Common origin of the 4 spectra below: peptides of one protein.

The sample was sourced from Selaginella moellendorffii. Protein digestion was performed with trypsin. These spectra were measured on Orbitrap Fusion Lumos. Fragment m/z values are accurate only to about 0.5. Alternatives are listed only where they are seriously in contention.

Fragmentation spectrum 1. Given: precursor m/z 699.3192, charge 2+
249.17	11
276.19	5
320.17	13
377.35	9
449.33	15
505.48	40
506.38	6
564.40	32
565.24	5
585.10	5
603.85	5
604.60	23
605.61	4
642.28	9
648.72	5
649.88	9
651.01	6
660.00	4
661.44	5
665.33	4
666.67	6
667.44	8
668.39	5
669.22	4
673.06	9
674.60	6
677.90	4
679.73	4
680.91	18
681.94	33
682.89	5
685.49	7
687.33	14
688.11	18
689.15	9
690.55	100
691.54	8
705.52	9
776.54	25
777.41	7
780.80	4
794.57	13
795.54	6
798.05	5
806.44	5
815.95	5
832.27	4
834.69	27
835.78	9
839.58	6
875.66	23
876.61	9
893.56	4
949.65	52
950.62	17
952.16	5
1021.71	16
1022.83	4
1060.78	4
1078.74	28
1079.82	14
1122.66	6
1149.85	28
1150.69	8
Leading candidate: [-17.0265]-QHAEDETVQTTR (confidence 0.99)
Fragment assignments: {"249.17": "b2", "276.19": "y2", "320.17": "b3", "377.35": "y3", "449.33": "b4", "505.48": "y4", "506.38": "y4 M+1", "564.40": "b5", "565.24": "b5 M+1", "604.60": "y5", "605.61": "y5 M+1", "690.55": "parent-18^2", "705.52": "y6", "776.54": "b7-18", "794.57": "b7", "795.54": "b7 M+1", "834.69": "y7", "835.78": "y7 M+1", "875.66": "b8-18", "893.56": "b8", "949.65": "y8", "950.62": "y8 M+1", "1021.71": "b9", "1022.83": "b9 M+1", "1060.78": "y9-18", "1078.74": "y9", "1079.82": "y9 M+1", "1122.66": "b10", "1149.85": "y10", "1150.69": "y10 M+1"}

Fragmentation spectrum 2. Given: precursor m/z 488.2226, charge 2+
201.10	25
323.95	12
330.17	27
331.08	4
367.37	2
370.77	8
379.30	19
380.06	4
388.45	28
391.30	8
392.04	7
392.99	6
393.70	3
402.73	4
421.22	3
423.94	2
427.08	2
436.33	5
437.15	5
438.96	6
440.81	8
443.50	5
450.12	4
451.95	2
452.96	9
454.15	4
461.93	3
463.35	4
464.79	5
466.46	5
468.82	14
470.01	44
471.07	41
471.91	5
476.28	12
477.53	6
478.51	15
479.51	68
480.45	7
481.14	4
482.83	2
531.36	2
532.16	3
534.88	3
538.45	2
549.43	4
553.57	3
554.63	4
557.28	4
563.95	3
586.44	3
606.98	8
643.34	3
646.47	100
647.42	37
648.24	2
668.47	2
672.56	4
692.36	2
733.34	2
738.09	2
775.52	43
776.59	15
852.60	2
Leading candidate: AEEPASTDR (confidence 0.99)
Fragment assignments: {"201.10": "b2", "323.95": "y6^2", "330.17": "b3", "379.30": "y7-18^2", "388.45": "y7^2", "391.30": "y3", "452.96": "y8^2", "478.51": "y4", "479.51": "parent-18^2", "531.36": "y5-18", "549.43": "y5", "646.47": "y6", "647.42": "y6 M+1", "668.47": "b7-18", "775.52": "y7", "776.59": "y7 M+1"}

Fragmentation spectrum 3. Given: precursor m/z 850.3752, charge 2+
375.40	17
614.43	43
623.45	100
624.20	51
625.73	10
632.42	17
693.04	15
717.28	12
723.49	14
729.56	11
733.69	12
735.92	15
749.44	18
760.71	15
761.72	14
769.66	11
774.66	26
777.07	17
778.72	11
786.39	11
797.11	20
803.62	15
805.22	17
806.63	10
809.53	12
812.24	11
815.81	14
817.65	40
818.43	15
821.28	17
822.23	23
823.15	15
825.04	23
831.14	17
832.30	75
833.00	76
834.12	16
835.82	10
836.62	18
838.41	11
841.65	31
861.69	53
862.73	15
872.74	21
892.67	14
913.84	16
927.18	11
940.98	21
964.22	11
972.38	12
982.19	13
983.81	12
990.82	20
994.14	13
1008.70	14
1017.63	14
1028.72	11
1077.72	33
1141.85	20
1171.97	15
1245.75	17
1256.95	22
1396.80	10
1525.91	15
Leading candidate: [-17.0265]-QVDEPASETQEQAER (confidence 0.99)
Fragment assignments: {"375.40": "y3", "614.43": "y5-18 or y11-18^2", "623.45": "b6", "632.42": "y5", "760.71": "y6", "841.65": "parent-18^2", "861.69": "y7", "862.73": "y7 M+1", "990.82": "y8", "1077.72": "y9", "1245.75": "y11", "1396.80": "b13", "1525.91": "b14"}

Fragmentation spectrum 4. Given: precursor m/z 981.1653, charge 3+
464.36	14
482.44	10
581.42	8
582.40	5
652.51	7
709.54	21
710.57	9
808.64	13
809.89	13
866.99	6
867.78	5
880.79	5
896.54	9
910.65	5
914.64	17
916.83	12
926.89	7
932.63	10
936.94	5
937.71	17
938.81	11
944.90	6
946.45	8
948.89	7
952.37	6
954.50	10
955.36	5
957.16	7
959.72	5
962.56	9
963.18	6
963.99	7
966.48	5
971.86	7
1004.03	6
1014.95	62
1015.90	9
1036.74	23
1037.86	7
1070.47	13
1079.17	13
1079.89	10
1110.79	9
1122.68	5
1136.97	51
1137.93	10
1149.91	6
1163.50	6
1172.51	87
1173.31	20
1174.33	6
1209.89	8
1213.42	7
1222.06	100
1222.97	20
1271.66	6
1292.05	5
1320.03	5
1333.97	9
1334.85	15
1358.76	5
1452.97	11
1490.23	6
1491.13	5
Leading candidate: EPSSVVADEPVVDQPAATLVEVPEQHAK (confidence 0.99)
Fragment assignments: {"482.44": "b5-18", "581.42": "b6-18", "652.51": "b7-18", "709.54": "y6", "710.57": "y6 M+1", "808.64": "y7", "809.89": "y15^2", "896.54": "b9-18", "914.64": "b9", "916.83": "y17^2", "937.71": "y8", "938.81": "y8 M+1", "957.16": "y18-18^2", "966.48": "y18^2", "1014.95": "y19^2", "1036.74": "y9", "1037.86": "y9 M+1", "1070.47": "y20-18^2", "1079.17": "y20^2", "1110.79": "b11", "1136.97": "y21^2", "1149.91": "y10", "1172.51": "y22^2", "1209.89": "b12", "1222.06": "y23^2", "1452.97": "b14"}

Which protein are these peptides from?
Uncharacterized protein (SELMODRAFT_443333, D8S0I6).